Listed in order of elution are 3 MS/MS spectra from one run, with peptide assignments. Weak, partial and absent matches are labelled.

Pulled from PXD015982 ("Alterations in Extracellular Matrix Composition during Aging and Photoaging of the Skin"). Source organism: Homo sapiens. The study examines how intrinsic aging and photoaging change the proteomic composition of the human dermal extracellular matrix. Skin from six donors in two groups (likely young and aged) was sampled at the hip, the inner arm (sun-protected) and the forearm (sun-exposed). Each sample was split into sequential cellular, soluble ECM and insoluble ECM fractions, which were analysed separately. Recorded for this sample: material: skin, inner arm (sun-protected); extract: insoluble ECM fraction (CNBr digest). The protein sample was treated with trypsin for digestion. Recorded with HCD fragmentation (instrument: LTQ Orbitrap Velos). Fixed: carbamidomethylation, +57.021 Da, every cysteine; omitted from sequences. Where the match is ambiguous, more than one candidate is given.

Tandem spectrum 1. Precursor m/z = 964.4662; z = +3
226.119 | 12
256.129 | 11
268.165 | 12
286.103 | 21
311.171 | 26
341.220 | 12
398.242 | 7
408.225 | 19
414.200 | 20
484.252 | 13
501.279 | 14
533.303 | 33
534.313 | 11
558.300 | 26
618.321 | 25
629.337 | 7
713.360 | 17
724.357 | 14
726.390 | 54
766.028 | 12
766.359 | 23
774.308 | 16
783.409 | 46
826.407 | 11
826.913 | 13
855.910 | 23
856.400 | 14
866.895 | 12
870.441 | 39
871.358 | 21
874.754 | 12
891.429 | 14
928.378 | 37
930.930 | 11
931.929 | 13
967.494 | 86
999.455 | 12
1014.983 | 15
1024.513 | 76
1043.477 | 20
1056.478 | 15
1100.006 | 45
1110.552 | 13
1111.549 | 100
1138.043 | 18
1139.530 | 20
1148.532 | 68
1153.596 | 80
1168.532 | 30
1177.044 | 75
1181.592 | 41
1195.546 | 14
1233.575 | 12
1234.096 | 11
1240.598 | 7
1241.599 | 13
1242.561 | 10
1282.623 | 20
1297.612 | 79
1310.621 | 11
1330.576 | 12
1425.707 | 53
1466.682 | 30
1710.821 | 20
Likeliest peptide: unassigned

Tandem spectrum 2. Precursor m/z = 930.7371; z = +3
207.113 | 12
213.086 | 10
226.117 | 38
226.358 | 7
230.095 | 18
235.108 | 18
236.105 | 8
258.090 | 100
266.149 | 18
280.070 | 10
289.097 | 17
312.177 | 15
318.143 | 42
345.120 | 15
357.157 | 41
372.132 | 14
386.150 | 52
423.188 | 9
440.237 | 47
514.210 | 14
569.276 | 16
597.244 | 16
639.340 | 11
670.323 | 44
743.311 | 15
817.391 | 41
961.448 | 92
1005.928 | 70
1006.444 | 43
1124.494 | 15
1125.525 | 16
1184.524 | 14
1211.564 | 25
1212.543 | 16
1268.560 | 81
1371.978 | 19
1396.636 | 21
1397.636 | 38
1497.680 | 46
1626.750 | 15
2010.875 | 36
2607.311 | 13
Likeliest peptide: TSFSPCVPQCQTQGSYGSFTEQHR isolated at M+1
Confidence in the match: 70%
Next best: TSFSPCVPQCQ[Deamidated]TQGSYGSFTEQHR (5%); TSFSPCVPQ[Deamidated]CQTQGSYGSFTEQHR (5%); none of these (20%)
Peak labels for the leading candidate:
  312.177 y2
  440.237 y3
  569.276 y4
  670.323 y5
  817.391 y6
  961.448 y8
  1124.494 y9
  1211.564 y10
  1268.560 y11
  1396.636 y12
  1497.680 y13
  2010.875 y17
  1005.928 y17(2+)
  423.188 b4
  318.143 b3-H2O
  207.113 int(SF-CO)
  226.117 int(PQ)
  230.095 int(PC-CO)
  235.108 int(SF)
  258.090 int(PC)
  289.097 int(QC)
  345.120 int(SPC)
  357.157 int(PCV)
  386.150 int(PQC)
  514.210 int(PQCQ)
  743.311 int(PQCQTQ)
  1006.444 y17(2+)+i
  1397.636 y12+i

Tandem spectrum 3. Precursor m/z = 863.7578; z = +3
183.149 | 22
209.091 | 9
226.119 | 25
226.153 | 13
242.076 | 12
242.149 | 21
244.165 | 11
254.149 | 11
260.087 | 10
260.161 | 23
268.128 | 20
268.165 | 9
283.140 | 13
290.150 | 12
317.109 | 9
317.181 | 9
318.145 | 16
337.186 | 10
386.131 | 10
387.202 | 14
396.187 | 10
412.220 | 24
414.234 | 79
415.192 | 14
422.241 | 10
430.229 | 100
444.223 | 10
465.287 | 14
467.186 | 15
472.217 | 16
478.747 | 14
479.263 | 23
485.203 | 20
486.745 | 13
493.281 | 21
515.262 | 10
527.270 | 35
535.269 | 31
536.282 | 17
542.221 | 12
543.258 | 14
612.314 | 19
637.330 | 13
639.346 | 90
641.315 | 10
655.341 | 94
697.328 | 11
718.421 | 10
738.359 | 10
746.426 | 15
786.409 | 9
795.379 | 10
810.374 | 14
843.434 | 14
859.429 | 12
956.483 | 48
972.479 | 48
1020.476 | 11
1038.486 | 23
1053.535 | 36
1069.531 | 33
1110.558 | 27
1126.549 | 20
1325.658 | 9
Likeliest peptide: GSDGSVGPVGPAGP[Oxidation]IGSAGPPGFPGAP[Oxidation]GP[Oxidation]K
Confidence in the match: 10%
Next best: GSDGSVGPVGPAGP[Oxidation]IGSAGPP[Oxidation]GFPGAPGP[Oxidation]K (5%); GSDGSVGPVGPAGPIGSAGPP[Oxidation]GFPGAP[Oxidation]GP[Oxidation]K (5%); GSDGSVGPVGPAGP[Oxidation]IGSAGPP[Oxidation]GFPGAP[Oxidation]GPK (5%); none of these (75%)
The peaks do not settle the modification site.
Peak labels for the leading candidate:
  260.161 y2
  317.181 y3
  430.229 y4
  655.341 y7
  859.429 y9
  956.483 y10
  478.747 y10(2+)
  1053.535 y11
  527.270 y11(2+)
  1110.558 y12
  1325.658 y15
  260.087 b3
  317.109 b4
  1038.486 b13
  242.149 y2-H2O
  412.220 y4-H2O
  242.076 b3-H2O
  386.131 b5-H2O
  485.203 b6-H2O
  542.221 b7-H2O
  1020.476 b13-H2O
  226.119 int(GPA)
  254.149 int(VGP)
  283.140 int(GPAG)
  396.187 int(PGAP[Oxidation]G)
  422.241 int(PVGPA)
  479.263 int(PVGPAG)